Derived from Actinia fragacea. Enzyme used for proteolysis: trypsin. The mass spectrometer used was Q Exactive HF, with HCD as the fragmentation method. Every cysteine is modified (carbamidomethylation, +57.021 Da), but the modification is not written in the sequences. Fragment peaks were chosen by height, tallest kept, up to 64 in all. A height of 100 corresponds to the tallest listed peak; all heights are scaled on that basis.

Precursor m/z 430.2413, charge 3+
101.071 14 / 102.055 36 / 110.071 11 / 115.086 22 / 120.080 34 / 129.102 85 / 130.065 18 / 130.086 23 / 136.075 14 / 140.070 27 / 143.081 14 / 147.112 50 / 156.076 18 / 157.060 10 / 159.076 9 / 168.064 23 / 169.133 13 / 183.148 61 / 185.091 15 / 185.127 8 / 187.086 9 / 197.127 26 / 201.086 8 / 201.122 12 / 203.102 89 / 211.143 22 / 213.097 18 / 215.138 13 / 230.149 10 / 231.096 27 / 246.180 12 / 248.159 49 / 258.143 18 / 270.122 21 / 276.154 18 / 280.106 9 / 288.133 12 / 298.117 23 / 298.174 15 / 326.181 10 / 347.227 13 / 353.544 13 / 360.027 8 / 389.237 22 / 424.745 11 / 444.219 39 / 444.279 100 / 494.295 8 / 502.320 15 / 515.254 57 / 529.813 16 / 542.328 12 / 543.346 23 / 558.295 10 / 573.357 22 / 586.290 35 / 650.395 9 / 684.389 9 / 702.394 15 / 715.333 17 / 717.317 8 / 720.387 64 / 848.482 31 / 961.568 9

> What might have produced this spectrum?
TEPIKPEFTVK
Certainty: 0.99
Could also be: none

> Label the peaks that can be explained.
203.102 is a2+; 129.102 is y1-H2O+; 720.387 is y6+; 147.112 is y1+; 102.055 is imm(E); 120.080 is imm(F); 848.482 is y7+; 231.096 is b2+; 130.086 is y1-NH3+; 529.813 is y9++; 353.544 is y9+++; 347.227 is y3+; 246.180 is y2+; 424.745 is y7++; 961.568 is y8+; 494.295 is y4+